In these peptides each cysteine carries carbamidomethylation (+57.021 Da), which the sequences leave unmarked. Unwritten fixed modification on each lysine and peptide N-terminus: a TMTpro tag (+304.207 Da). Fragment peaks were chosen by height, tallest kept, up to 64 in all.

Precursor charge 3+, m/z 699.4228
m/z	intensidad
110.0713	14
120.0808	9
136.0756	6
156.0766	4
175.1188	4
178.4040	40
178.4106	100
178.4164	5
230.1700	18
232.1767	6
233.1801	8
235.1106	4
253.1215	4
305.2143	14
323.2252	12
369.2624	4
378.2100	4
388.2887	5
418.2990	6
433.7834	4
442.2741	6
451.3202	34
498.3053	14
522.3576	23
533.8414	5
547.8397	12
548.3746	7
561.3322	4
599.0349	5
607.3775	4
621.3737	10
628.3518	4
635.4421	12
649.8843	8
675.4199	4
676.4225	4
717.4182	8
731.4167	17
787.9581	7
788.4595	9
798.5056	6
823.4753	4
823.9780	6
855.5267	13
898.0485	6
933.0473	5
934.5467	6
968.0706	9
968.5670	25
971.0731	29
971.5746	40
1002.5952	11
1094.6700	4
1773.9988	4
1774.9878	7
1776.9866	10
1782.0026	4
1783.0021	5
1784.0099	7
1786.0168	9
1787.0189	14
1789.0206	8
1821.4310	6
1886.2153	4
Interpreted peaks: 451.3202 [y1] | 522.3576 [y2] | 731.4167 [b7^2] | 498.3053 [b3^2] | 305.2143 [tag ion] | 855.5267 [y5] | 547.8397 [b4^2] | 635.4421 [y3] | 1002.5952 [y6] | 621.3737 [b5^2] | 120.0808 [imm. F] | 788.4595 [b8^2 13C] | 649.8843 [b6^2] | 787.9581 [b8^2] | 823.9780 [b9^2 13C] | 136.0756 [imm. Y] | 798.5056 [y4] | 823.4753 [b9^2] | 433.7834 [b2^2] | 369.2624 [b1^2] | 1094.6700 [b4]
Hits: {"KEEVFGYLAK": 0.99}
Error: -1.6 ppm
Matched intensity: 32%
Bonds covered: 9 of 9
Source protein: Mediator of RNA polymerase II transcription subunit 12 (MED12, Q93074)
Position in protein: 139-148
Precursor neutral mass: 2095.247 Da
Stretches of unproven order: none

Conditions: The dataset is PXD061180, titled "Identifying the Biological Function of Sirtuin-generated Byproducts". Organism: Homo sapiens. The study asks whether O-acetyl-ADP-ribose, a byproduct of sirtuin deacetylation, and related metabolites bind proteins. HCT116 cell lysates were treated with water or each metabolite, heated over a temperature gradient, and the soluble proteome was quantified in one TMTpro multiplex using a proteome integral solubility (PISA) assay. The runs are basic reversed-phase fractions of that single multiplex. Experimental condition: strain: HCT116; material: cell lysate; extract: soluble fraction after 48-58 °C heat gradient; multiplexed treatments: water control, O-acetyl-ADP-ribose, ADP-ribose, nicotinamide, NAD, AMP (1 mM each). The proteins were cleaved with trypsin. Instrument = Orbitrap Fusion Lumos; fragmentation = HCD.